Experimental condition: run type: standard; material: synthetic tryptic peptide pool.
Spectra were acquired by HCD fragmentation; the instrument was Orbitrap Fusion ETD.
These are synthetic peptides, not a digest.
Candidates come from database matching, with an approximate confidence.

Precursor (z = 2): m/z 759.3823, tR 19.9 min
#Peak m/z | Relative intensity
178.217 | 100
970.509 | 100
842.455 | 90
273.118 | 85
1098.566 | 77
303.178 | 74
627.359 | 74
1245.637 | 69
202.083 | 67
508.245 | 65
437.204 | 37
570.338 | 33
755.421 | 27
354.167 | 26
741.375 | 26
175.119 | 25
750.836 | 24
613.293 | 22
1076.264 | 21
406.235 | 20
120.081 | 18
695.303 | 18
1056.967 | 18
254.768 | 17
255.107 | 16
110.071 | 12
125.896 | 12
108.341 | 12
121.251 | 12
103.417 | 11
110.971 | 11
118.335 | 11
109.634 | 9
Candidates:
#1 NSAFQQSQGPAVQR [90%]
PTMs: none
Calculated mass: 1516.7383 Da
Error: +7.8 ppm
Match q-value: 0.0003
Peak annotations:
120.081  immonium F
175.119  y1
202.083  b2
255.107  b3-H2O
273.118  b3
303.178  y2
570.338  y5
627.359  y6
755.421  y7
842.455  y8
970.509  y9
1098.566  y10
1245.637  y11